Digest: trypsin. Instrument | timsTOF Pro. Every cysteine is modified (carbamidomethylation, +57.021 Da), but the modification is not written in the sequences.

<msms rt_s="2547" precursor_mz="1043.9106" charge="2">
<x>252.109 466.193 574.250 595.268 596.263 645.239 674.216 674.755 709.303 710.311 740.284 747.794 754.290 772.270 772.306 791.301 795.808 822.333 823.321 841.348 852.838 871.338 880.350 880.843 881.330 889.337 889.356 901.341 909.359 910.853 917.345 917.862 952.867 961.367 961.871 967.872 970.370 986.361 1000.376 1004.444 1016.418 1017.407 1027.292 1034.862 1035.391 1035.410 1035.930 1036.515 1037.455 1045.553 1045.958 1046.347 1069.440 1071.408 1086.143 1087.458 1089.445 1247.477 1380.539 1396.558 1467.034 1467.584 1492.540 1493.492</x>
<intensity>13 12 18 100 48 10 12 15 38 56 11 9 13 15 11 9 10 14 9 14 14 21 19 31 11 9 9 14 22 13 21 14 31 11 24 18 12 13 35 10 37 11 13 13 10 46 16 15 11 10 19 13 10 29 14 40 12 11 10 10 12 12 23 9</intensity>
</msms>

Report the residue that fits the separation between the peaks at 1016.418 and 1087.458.
Between the peaks lies a gap of 71.040, matching alanine (A), for which the residue mass is 71.037.

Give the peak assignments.
595.268 → y6+
709.303 → y7+
1000.376 → y9+
1071.408 → y10+
466.193 → b4+
754.290 → b6+
917.345 → b7+
1016.418 → b8+
1087.458 → b9+
1247.477 → b10+
1492.540 → b12+
889.356 → b15++
917.862 → b16++
961.367 → b17++
822.333 → y8-H2O+
823.321 → y8-NH3+
1069.440 → b9-H2O+
880.350 → b15-H2O++
880.843 → b15-NH3++
909.359 → b16-NH3++
952.867 → b17-NH3++
1035.410 → parent-NH3++
252.109 → internal HN
961.871 → b17++ isotope

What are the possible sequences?
DVHNCQYVACMNPTSGSF
Chance of being right: 99%
Other possibilities: none found

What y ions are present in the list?
y6, y7, y9 and y10.

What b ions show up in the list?
b4, b6, b7, b8, b9, b10, b12, b15, b16 and b17.